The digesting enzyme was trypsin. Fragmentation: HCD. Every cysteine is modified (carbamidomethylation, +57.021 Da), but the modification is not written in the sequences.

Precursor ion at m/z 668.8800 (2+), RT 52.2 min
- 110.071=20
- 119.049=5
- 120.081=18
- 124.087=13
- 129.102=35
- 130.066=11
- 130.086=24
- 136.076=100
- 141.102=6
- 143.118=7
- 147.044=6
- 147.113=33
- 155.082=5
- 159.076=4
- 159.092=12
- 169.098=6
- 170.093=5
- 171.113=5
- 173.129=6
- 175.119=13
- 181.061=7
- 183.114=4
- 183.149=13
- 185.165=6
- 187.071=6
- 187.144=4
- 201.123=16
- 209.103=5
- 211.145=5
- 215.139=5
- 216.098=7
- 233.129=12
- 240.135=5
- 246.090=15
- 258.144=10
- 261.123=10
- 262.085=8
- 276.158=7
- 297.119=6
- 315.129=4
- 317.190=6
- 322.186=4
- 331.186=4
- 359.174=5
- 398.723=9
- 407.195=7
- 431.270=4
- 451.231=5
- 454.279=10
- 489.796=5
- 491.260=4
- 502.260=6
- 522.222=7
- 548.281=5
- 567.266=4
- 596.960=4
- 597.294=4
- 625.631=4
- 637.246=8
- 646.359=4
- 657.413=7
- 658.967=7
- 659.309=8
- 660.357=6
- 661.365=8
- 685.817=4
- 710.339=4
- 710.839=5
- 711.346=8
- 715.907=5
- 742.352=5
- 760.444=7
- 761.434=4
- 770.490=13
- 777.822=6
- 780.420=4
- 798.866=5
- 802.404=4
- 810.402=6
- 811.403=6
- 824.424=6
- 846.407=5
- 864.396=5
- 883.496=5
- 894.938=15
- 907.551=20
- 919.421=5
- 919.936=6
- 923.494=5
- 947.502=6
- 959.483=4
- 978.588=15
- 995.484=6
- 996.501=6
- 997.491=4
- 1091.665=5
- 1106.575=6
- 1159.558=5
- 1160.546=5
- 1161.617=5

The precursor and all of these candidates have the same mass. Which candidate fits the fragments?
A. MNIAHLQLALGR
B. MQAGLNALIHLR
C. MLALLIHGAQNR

Answer: A

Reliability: 0.99
Assignments: 175.119 (y1); 657.413 (y6); 770.490 (y7); 907.551 (y8); 454.279 (y8²⁺); 978.588 (y9); 489.796 (y9²⁺); 1091.665 (y10); 246.090 (b2); 359.174 (b3); 567.266 (b5); 660.357 (p-NH3²⁺); 110.071 (immonium H)